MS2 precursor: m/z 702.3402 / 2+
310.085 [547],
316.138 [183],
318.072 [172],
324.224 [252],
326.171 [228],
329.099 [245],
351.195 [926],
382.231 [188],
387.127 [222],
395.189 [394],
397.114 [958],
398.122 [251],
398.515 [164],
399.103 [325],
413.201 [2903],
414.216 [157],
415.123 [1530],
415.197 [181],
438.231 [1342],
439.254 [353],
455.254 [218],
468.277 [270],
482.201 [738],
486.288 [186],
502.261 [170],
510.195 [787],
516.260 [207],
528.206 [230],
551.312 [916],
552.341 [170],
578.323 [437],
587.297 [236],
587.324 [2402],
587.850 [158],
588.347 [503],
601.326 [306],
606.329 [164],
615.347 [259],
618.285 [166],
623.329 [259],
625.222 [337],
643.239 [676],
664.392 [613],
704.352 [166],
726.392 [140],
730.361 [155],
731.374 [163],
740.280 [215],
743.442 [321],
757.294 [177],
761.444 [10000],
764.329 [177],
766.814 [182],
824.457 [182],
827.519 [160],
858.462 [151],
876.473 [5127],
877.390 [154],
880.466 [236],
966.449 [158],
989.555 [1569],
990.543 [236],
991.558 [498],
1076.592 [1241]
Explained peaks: 351.20: y3+ | 438.23: y4+ | 551.31: y5+ | 664.39: y6+ | 761.44: y7+ | 876.47: y8+ | 989.56: y9+ | 1076.59: y10+ | 587.32: y11++ | 415.12: b4+ | 528.21: b5+ | 643.24: b6+ | 740.28: b7+ | 966.45: b9+ | 743.44: y7-H2O+ | 858.46: y8-H2O+ | 578.32: y11-H2O++ | 310.09: b3-H2O+ | 397.11: b4-H2O+ | 510.20: b5-H2O+ | 625.22: b6-H2O+ | 387.13: a4+ | 324.22: int(PLL) | 413.20: int(PSLD) | 468.28: int(PLLSG) | 615.35: int(PLLSGF) | 623.33: int(PSLDPL)
Peptide matches: {"C(pyrocam)SPSLDPLLSGFK": "likely, 75%", "another sequence or form": "long shot, 25%"}

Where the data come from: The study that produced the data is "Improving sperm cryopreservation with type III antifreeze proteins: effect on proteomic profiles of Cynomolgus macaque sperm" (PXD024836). Digestion of the proteins employed trypsin. Acquisition was done on timsTOF Pro.